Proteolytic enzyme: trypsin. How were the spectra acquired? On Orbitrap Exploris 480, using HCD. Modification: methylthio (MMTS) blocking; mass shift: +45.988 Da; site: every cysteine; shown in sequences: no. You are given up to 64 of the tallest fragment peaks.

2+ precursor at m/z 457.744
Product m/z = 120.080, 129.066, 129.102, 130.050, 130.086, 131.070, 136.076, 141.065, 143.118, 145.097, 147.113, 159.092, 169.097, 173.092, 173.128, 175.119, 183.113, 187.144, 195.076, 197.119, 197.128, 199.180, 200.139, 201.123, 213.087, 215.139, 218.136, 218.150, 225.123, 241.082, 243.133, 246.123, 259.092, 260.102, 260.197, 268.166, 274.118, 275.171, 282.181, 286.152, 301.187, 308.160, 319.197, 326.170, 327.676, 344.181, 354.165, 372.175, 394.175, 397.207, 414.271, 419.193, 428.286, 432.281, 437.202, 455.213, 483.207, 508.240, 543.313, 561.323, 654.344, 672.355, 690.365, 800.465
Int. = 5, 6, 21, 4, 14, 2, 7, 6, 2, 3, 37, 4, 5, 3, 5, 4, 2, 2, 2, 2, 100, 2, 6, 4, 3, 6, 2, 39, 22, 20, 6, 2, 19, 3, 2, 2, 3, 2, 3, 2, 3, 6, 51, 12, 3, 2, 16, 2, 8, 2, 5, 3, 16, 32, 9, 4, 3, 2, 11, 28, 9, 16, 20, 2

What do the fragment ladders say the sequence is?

The precursor at m/z 457.744 with charge 2+ has a neutral mass of 913.473 Da.

Reading from the C-terminal end, the y series starts at water plus a proton (19.018):
y1 147.113: +128.095 = K
y2 218.150: +71.037 = A
y3 319.197: +101.047 = T
y4 432.281: +113.084 = L/I
y5 561.323: +129.042 = E
y6 690.365: +129.042 = E
MH+ exceeds the last y ion by 224.12, corresponding to an open gap

Reading from the N-terminal end, the b series starts at a proton (1.007):
b 225.123: +224.116 = an open gap
b 354.165: +129.042 = E
b 483.207: +129.042 = E

Partial sequence: [224.116 Da]EELTAK. Any L could be I.

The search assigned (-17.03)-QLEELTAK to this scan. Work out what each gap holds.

The gap of 224.116 is (-17.03)-QL, calculated 224.116.
Total: 913.476 Da calculated, 913.473 Da from the precursor.

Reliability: 99%
Peaks accounted for:
- y1-H2O, 129.10
- y1-NH3, 130.09
- int TA-CO, 145.10
- y1, 147.11
- int TA, 173.09
- int LT-CO, 187.14
- a2, 197.13
- y2-H2O, 200.14
- y2-NH3, 201.12
- int LT, 215.14
- y2, 218.15
- b2, 225.12
- int EE-H2O, 241.08
- int LE, 243.13
- int EE, 259.09
- y3-H2O, 301.19
- y3, 319.20
- a3, 326.17
- int ELT, 344.18
- b3, 354.17
- int LEE, 372.18
- y4-H2O, 414.27
- y4, 432.28
- a4, 455.21
- b4, 483.21
- y5-H2O, 543.31
- y5, 561.32
- y6-H2O, 672.36
- y6, 690.37